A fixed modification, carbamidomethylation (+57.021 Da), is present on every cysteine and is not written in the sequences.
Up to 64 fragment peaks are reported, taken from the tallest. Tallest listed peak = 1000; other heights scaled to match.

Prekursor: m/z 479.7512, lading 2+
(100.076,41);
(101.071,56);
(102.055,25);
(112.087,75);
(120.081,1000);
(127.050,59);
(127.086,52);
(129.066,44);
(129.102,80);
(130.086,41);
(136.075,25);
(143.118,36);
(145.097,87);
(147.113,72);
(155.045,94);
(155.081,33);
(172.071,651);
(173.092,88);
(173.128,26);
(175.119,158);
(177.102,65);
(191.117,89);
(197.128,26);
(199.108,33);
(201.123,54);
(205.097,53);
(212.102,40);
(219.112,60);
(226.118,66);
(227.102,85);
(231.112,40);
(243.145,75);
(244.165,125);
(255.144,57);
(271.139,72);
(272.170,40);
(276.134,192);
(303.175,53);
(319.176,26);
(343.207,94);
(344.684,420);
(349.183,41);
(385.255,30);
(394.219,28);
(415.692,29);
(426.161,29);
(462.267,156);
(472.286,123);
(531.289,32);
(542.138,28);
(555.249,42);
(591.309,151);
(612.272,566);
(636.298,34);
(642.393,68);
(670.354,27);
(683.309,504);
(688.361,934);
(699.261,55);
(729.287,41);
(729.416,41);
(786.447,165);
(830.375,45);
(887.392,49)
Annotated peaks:
175.12,y1
349.18,y3
462.27,y4
591.31,y5
688.36,y6
344.68,y6^2+
394.22,y7^2+
172.07,b2
271.14,b3
670.35,y6-H2O
155.05,b2-NH3
243.15,a3
102.06,immonium E
112.09,immonium R-NH3
Peptide: GNVPELSSR - 99%
Calculated monoisotopic mass: 957.4880 Da
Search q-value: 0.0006
Observed mass: 957.488 Da
Order taken from the database: G1-N2

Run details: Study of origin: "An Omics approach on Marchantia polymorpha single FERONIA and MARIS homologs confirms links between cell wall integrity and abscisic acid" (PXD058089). The sample was obtained from Marchantia polymorpha. Sample conditions: run type: fraction series; material: thallus with rhizoids; pooled conditions: Tak-1, Tak-2, Mpfer-1, Mpmri-1; extract: strong cation exchange fractionation; fraction: SCX fraction 5. Digestion protease: trypsin. Fragmentation: HCD; instrument: Q Exactive Plus.